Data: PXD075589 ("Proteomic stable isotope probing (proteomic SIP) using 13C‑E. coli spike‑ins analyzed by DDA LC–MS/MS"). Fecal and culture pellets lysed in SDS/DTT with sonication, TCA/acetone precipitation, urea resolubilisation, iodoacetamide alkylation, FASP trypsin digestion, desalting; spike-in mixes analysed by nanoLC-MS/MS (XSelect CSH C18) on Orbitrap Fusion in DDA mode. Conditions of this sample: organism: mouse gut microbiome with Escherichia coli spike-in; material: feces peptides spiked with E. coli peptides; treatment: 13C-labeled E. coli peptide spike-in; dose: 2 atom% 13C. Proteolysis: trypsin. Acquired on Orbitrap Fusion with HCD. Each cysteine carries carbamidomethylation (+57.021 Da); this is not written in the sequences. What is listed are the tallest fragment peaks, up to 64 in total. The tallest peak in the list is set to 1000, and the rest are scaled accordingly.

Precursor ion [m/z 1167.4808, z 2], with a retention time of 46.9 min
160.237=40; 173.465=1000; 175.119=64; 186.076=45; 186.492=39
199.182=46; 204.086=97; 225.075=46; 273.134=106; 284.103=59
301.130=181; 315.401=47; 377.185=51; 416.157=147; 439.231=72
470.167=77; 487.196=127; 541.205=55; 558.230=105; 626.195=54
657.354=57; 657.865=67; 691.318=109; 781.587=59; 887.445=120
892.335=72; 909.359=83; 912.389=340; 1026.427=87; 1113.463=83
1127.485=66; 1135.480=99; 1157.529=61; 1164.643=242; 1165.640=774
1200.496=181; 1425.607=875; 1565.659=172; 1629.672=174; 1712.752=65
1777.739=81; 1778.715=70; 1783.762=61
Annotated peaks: y1 175.119; a2 273.134; b2-NH3 284.103; b2 301.130; b3 416.157; y3 439.231; b4-NH3 470.167; b4 487.196; b5-NH3 541.205; b5 558.230; b8-NH3 892.335; b8 909.359; y7 912.389; y8 1026.427; y9 1113.463; p-CH4SO++ 1135.480; y10 1200.496; y13 1425.607; y15-CH4SO 1565.659; y15 1629.672; y17-CH4SO 1783.762
Proposed peptides:
1. NWDAAFGM[Oxidation]PGASSNPCSETYR | almost certain, 99%
Elemental formula: C98H140N28O35S2 | Theoretical neutral mass: 2332.9477 Da | Intensity explained: 50% | Backbone bonds with an ion: 12 of 20 | Precursor neutral mass: 2332.947 Da